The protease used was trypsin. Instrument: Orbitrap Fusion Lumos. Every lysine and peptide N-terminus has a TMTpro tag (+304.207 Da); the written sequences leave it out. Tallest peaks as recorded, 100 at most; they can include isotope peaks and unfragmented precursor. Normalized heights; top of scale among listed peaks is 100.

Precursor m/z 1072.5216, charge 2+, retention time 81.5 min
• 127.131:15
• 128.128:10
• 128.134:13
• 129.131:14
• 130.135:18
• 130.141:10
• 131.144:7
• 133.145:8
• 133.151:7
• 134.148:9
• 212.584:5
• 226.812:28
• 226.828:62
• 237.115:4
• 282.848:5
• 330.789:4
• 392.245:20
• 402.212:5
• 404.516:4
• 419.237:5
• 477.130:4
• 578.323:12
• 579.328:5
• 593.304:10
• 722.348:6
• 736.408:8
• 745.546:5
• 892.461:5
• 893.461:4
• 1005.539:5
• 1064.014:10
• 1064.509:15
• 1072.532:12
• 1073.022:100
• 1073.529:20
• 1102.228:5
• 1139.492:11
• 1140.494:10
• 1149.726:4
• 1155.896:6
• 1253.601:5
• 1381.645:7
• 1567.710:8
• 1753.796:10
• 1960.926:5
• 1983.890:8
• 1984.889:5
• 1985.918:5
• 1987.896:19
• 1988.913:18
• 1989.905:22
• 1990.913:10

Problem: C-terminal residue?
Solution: Arginine (R)

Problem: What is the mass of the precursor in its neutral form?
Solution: Take the m/z, subtract 1.00728, multiply what remains by 2, and you get 2143.029 Da.

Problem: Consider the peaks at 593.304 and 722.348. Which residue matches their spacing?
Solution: Spacing 129.044 -> glutamate (E), residue mass 129.043.

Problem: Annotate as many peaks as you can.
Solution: b1 392.245, tag reporter 130.135, prec-NH3^2 13C 1064.509, tag reporter 127.131, tag reporter 129.131, tag reporter 128.134, b2 578.323, y10 1139.492, y10 13C 1140.494, tag reporter 130.141, y5 593.304, tag reporter 128.128, prec-NH3^2 1064.014, tag reporter 134.148, a3 736.408, tag reporter 133.145, tag reporter 131.144, tag reporter 133.151, y6 722.348, b5 1005.539, y3-NH3 402.212, b4 892.461, b2 13C 579.328, y3 419.237, b4 13C 893.461

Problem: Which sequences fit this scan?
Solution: SWWQLSNSEESSPFR (0.99)

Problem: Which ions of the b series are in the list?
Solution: b1, b2, b4 and b5.